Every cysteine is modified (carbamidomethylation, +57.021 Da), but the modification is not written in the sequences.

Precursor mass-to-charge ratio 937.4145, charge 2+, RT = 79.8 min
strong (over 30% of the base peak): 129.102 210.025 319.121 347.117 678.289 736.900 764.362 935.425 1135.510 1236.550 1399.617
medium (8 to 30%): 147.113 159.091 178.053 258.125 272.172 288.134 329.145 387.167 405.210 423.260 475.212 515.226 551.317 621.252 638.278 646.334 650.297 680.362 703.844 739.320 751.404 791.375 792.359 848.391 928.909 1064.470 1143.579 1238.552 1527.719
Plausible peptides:
1. CWKYTAESSDTLCPR (firm)
Modifications: only the fixed ones | Molecular formula: C79H120N22O27S2 | Intensity explained: 57% | Bonds covered: 9 of 14 | Taxon: Homo sapiens | Neutral mass: 1872.814 Da | Residues whose order the peaks leave open: C1-W2, S9-D10, T11-C13, P14-R15
Labelled peaks: 272.172 y2 | 646.334 y5 | 848.391 y7 | 935.425 y8 | 1064.470 y9 | 1135.510 y10 | 1236.550 y11 | 1399.617 y12 | 1527.719 y13 | 764.362 y13 2+ | 347.117 b2 | 475.212 b3 | 638.278 b4 | 739.320 b5 | 621.252 b4-NH3 | 792.359 b6-H2O | 319.121 a2 | 928.909 precursor-NH3 2+ | 159.091 imm. W

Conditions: Species in the dataset: Homo sapiens and Mus musculus. Peptides were generated by digestion with trypsin. MS/MS acquired on Q Exactive.